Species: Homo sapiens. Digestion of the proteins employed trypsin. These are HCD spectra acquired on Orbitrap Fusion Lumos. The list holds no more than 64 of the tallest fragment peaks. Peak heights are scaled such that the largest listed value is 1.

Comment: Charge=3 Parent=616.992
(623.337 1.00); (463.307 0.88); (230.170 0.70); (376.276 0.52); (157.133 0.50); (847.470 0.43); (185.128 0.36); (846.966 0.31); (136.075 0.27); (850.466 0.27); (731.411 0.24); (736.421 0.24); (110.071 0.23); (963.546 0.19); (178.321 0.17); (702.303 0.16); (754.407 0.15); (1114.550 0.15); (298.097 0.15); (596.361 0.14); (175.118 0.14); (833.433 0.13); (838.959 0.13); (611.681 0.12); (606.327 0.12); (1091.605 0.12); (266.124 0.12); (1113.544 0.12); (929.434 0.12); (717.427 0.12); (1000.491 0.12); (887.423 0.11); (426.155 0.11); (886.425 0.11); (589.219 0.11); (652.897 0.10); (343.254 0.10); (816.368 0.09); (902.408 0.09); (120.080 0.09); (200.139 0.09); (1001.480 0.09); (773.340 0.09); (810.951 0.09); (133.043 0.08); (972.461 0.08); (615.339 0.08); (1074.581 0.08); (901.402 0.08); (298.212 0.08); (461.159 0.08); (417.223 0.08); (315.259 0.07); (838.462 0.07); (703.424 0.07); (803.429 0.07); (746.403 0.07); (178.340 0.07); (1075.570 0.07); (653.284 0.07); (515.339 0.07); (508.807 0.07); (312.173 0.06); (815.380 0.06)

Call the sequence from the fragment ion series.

The precursor, m/z 616.992 with charge state 3+, has neutral mass 1847.954 Da.

The y-ion series, read from the C-terminus, with a start of 19.018 (water plus a proton):
y1 376.276: +357.258 = K(+229.16)
y2 463.307: +87.031 = S
y3 623.337: +160.030 = C(+57.02)
y4 736.421: +113.084 = L/I
y5 850.466: +114.045 = N
y6 963.546: +113.080 = L/I
y7 1091.605: +128.059 = Q
Delta (MH+ - last y): 757.36 = an unresolved gap

b ladder from the N-terminus, baseline proton = 1.007:
b2 185.128: +184.121 = a gap consistent with A + L/I
b3 298.212: +113.084 = L/I
b(n) 886.425: +588.213 = an unresolved gap
b(n) 1113.544: +227.119 = a gap consistent with A + R, or L/I + N, or Q + V

Joining the ladders at b 298.212 and y 1091.605: 460.15 = an unresolved gap

So far the sequence reads (184.121 Da)L(460.15 Da)QLNLC[Carbamidomethyl]SK[TMT6plex], with masses in place of the unread parts. L = Leu or Ile.

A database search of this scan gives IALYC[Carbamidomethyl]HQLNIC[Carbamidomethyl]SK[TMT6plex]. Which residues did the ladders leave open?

The gap of 184.121 is IA, calculated 184.121.
The gap of 460.15 is YC[Carbamidomethyl]H, calculated 460.153.
Calculated mass 1847.959 Da; observed 1847.954 Da.

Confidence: secure, 99%
Assigned peaks:
376.28,y1
463.31,y2
623.34,y3
312.17,y3++
736.42,y4
850.47,y5
963.55,y6
1091.61,y7
185.13,b2
298.21,b3
886.43,b7
1113.54,b9
833.43,y5-NH3
417.22,y5-NH3++
1074.58,y7-NH3
606.33,y8-NH3++
157.13,a2
266.12,int. HQ
298.10,int. C[Carbamidomethyl]H
426.16,int. C[Carbamidomethyl]HQ
461.16,int. YC[Carbamidomethyl]H
589.22,int. YC[Carbamidomethyl]HQ
110.07,Imm-H
133.04,Imm-C(cam)
136.08,Imm-Y
230.17,tag ion
887.42,b7 iso1
1114.55,b9 iso1